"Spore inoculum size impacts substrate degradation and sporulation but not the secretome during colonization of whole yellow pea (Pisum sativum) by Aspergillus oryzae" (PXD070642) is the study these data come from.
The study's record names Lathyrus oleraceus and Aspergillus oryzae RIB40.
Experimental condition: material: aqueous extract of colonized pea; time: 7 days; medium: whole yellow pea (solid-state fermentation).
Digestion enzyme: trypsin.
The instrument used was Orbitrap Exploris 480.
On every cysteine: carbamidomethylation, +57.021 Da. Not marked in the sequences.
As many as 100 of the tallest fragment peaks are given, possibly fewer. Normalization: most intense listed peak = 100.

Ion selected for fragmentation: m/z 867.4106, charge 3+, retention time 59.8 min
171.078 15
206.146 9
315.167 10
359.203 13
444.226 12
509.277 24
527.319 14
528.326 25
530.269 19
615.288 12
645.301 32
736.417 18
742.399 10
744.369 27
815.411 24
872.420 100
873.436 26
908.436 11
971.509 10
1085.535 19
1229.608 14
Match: STEPAFQFYTGQGTNVGAVDGNPSR, 0.90
Molecular formula: C112H166N32O40
Calculated monoisotopic mass: 2599.1939 Da
Matched intensity: 66%
Bonds covered: 8 of 24
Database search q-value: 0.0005
From protein: DNA, SC020 (AO090020000042, Q2U576)
Residues: 259-283
Taxon: Aspergillus oryzae
Precursor neutral mass: 2599.210 Da
Termini: one end was not made by the enzyme
Stretches of unproven order: S1-T14, G21-N22, P23-R25
Interpreted peaks: 359.203 (y_3), 530.269 (y_5), 645.301 (y_6), 744.369 (y_7), 815.411 (y_8), 872.420 (y_9), 971.509 (y_10), 1085.535 (y_11), 171.078 (b_2-H2O), 615.288 (b_6-H2O), 315.167 (internal-TNV), 444.226 (internal-PAFQ)